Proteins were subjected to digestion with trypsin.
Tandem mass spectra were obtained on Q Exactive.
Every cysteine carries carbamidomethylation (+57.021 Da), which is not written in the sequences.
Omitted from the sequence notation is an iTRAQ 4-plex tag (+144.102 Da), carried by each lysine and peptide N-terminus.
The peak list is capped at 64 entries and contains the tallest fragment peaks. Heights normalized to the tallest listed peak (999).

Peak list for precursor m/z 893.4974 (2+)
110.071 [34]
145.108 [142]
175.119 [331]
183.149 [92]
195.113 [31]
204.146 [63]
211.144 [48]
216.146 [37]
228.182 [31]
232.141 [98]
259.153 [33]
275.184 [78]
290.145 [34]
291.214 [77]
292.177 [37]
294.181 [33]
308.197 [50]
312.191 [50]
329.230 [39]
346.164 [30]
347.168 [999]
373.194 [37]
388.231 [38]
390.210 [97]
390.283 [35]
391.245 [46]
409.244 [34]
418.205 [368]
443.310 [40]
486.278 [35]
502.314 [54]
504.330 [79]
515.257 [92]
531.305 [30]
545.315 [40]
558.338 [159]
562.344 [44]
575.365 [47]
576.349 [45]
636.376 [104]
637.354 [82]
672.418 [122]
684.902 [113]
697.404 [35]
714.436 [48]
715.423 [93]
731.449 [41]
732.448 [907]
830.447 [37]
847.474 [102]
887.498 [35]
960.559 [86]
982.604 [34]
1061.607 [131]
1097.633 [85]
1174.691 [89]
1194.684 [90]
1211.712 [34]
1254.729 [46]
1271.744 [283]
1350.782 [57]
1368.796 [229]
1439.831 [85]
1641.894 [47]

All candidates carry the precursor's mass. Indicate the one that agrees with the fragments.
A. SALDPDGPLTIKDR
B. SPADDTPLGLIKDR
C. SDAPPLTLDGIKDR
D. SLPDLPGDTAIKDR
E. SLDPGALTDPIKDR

SDAPPLTLDGIKDR, candidate C.

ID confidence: high, 99%
Matched peaks:
145.108 → intact tag
175.119 → y1
183.149 → int PL-CO
195.113 → int PP
204.146 → a1
211.144 → int PL
232.141 → b1
290.145 → y2
294.181 → int PLT-H2O
308.197 → int PPL
312.191 → int PLT
347.168 → b2
388.231 → int KD
390.210 → a3
409.244 → int PPLT
418.205 → b3
443.310 → int GIK
515.257 → b4
531.305 → y8^2
545.315 → y3-NH3
558.338 → int DGIK
562.344 → y3
636.376 → y10^2
637.354 → int PPLTLD
684.902 → y11^2
714.436 → y5-H2O
715.423 → y5-NH3
732.448 → y5
830.447 → y6-NH3
847.474 → y6
960.559 → y7
1061.607 → y8
1174.691 → y9
1271.744 → y10
1350.782 → y11-H2O
1368.796 → y11
1439.831 → y12